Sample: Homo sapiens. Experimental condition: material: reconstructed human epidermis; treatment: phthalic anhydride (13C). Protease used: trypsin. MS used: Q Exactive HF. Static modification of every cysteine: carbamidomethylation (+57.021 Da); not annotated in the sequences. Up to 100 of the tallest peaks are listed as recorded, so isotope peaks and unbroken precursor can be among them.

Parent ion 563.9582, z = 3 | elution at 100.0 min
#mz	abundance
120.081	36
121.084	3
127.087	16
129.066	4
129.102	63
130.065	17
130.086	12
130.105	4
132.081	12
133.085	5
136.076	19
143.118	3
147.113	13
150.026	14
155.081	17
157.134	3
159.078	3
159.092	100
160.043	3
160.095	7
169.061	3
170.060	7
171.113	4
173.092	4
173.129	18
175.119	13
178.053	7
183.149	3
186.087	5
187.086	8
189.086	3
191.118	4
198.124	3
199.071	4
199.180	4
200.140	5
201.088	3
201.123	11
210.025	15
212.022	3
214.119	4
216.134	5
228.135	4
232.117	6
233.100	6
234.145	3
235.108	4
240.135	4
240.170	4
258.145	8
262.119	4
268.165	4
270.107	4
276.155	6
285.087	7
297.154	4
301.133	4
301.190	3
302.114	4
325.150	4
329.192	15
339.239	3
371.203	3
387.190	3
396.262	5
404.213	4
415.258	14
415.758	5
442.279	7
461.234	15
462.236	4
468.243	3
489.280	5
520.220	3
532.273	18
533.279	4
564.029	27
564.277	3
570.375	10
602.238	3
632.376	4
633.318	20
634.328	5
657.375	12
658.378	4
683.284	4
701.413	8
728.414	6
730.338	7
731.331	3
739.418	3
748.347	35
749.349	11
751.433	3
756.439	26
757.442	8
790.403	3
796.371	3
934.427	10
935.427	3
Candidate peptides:
* GPIKFNVWDTAGQEK (prob. 99%)
Molecular formula: C77H116N20O23 | Mass error: +0.3 ppm | Share of listed intensity explained: 59% | Cleavages seen: 12 of 14 | Taxon: Homo sapiens | Residues the ladder does not order: G1-P2, F5-N6
Labelled peaks:
y1 147.113
y2 276.155
y3 404.213
y4 461.234
y5 532.273
y6 633.318
y7 748.347
y8 934.427
b2 155.081
b3 268.165
b4 396.262
b6 657.375
b6(2+) 329.192
b7 756.439
y1-H2O 129.102
y1-NH3 130.086
y2-H2O 258.145
y3-NH3 387.190
y7-H2O 730.338
b7-NH3 739.418
a2 127.087
a3 240.170
internal AG 129.066
internal TA 173.092
internal GQ 186.087
internal NV 214.119
internal FN 262.119
internal WD 302.114
internal PIK 339.239
internal KFNV 489.280
immonium F 120.081
immonium W 159.092
immonium F iso1 121.084
y1-H2O iso1 130.105
immonium W iso1 160.095
y4 iso1 462.236
y5 iso1 533.279
b6 iso1 658.378
y7 iso1 749.349
b7 iso1 757.442
y8 iso1 935.427